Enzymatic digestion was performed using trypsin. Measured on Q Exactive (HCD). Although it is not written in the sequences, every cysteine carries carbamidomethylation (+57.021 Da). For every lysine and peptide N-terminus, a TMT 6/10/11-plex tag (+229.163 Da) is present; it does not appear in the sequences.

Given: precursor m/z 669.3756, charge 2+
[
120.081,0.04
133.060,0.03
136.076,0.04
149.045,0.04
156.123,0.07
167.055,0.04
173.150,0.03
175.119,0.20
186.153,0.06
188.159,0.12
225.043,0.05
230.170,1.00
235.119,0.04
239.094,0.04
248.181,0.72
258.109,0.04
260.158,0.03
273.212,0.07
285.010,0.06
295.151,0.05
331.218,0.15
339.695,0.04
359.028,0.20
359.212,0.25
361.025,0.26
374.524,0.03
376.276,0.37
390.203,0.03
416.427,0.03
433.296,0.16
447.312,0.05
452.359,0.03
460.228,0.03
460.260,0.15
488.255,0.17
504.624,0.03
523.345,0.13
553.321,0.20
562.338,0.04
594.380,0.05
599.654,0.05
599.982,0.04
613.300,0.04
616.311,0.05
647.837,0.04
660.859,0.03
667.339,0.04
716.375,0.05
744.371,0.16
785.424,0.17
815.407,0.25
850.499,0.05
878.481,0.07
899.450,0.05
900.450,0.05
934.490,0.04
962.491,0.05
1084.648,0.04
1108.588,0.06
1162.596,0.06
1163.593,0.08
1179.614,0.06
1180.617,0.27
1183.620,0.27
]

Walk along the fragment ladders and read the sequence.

The neutral mass of the precursor (m/z 669.3756, 2+) is 1336.737 Da.

The y ladder begins at 19.018 (water plus a proton) and is read from the C-terminus:
y1 376.276: +357.258 = K(+229.16)
y2 523.345: +147.069 = F
y3 594.380: +71.035 = A
y5 850.499: +256.119 = a gap consistent with Q + Q
Final y -> MH+: 487.24 = a gap consistent with E + E, after taking off the terminal +229.16

Start at 1.007 (a proton) and follow the b series from the N-terminus:
b1 359.212: +358.205 = a gap consistent with E, after taking off the terminal +229.16
b2 488.255: +129.043 = E
b3 616.311: +128.056 = Q
b4 744.371: +128.060 = Q
b5 815.407: +71.036 = A
How far from the last b ion to MH+ minus water? 504.33 = a gap consistent with F + K(+229.16)

Reading, N- to C-terminus: <gap 358.205>EQQAFK (unresolved stretches are given as masses).

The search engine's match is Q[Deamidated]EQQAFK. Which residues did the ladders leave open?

358.205 = [TMT6plex]-Q[Deamidated] (calculated 358.206)
Whole peptide: calculated 1336.739 Da, measured 1336.737.

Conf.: 99%
Fragment matches: y1 (376.276), y2 (523.345), y3 (594.380), y5 (850.499), b1 (359.212), b2 (488.255), b3 (616.311), b4 (744.371), b5 (815.407), a1 (331.218), a2 (460.260), a4 (716.375), precursor-NH3^2 (660.859), F immonium (120.081), cleaved tag (230.170)